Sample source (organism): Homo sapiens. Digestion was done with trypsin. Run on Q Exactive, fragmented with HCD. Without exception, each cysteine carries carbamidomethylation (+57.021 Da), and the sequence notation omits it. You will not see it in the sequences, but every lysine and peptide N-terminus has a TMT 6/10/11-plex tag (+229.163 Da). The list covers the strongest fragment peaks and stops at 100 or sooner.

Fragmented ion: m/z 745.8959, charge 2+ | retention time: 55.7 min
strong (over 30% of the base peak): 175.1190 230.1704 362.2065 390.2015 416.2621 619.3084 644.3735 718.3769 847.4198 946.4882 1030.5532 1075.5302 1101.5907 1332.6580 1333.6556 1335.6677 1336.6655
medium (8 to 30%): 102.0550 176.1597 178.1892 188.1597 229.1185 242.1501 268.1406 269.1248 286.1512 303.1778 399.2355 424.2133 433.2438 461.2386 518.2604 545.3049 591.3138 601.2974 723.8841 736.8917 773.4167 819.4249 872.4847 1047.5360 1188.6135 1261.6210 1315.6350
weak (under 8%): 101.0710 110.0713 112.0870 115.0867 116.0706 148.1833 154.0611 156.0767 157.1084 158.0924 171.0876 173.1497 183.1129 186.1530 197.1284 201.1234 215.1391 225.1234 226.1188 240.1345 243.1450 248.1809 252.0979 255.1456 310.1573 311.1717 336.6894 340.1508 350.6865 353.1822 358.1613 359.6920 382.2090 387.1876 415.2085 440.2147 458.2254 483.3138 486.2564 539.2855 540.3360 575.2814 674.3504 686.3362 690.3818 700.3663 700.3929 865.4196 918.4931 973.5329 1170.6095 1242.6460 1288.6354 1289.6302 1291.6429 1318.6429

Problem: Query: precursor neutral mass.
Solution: 1489.777 Da, where the mass equals 2 times (m/z − 1.00728).

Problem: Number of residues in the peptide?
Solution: Residues: 11.

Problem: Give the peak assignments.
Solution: 175.12 [y1 +R], 303.18 [y2 +Q], 416.26 [y3 +I], 545.30 [y4 +E], 644.37 [y5 +V], 773.42 [y6 +E], 872.48 [y7 +V], 973.53 [y8 +T], 1030.55 [y9 +G], 1101.59 [y10 +A], 390.20 [b1 +C], 461.24 [b2 +A], 518.26 [b3 +G], 619.31 [b4 +T], 718.38 [b5 +V], 847.42 [b6 +E], 946.49 [b7 +V], 1075.53 [b8 +E], 1188.61 [b9 +I], 157.11 [y1-H2O], 158.09 [y1-NH3], 286.15 [y2-NH3], 399.24 [y3-NH3], 601.30 [b4-H2O], 700.37 [b5-H2O], 1170.61 [b9-H2O], 362.21 [a1], 433.24 [a2], 591.31 [a4], 690.38 [a5], 819.42 [a6], 918.49 [a7], 1047.54 [a8], 736.89 [precursor-H2O²⁺], 183.11 [int TV-H2O], 201.12 [int TV], 229.12 [int VE], 242.15 [int IQ], 340.15 [int EVE-H2O], 358.16 [int EVE], 387.19 [int GTVE], 101.07 [Imm-Q], 102.06 [Imm-E], 112.09 [Imm-R-NH3], 230.17 [tag ion]

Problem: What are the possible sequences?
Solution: CAGTVEVEIQR (very high, 99%)